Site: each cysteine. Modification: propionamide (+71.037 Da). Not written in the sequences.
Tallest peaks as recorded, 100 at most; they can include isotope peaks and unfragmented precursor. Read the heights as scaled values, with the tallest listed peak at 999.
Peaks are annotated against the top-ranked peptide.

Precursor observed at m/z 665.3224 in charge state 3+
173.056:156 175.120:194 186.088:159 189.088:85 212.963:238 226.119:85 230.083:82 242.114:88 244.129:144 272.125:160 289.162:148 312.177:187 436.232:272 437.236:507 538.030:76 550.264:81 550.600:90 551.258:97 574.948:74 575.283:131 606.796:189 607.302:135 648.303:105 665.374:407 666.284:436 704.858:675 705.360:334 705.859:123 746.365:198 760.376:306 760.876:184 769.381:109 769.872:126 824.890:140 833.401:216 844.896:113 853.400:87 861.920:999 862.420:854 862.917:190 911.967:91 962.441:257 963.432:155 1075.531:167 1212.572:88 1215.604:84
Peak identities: 175.120 y1 +R, 312.177 y2 +H, 746.365 y6, 833.401 y7 +S, 962.441 y8 +E, 1075.531 y9 +L, 1212.572 y10 +H, 606.796 y10++, 704.858 y12++ +PV, 769.381 y13++ +E, 861.920 y15++ +GQ, 574.948 y15+++, 173.056 b2 +DG, 272.125 b3 +V, 760.376 y13-H2O++, 824.890 y14-NH3++, 853.400 y15-NH3++, 244.129 a3, 186.088 internal-GQ, 575.283 y15+++ isotope, 607.302 y10++ isotope, 705.360 y12++ isotope, 705.859 y12++ 2nd isotope, 760.876 y13-H2O++ isotope, 862.420 y15++ isotope, 862.917 y15++ 2nd isotope
Call: DGVGQEPVHLESPAHEHR (prob. 99%)
Calculated monoisotopic mass: 1992.9402 Da
Share of listed intensity explained: 66%
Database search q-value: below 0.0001
Source protein: Alpha-1B-glycoprotein (A1BG, Q2KJF1)
Protein positions: 63-80
Organism: Bos taurus
Observed mass: 1992.945 Da
Order not fixed by the main ion series: D1-G2, G4-Q5, P7-V8, P13-E16

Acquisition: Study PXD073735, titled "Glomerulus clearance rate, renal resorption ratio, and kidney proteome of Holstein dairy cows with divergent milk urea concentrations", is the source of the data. The sample derives from Bos taurus. The sample: strain: German Holstein; material: kidney cortex and medulla; medium: total mixed ration, 15% crude protein. The protease here was trypsin. Analysis was carried out on Q Exactive HF.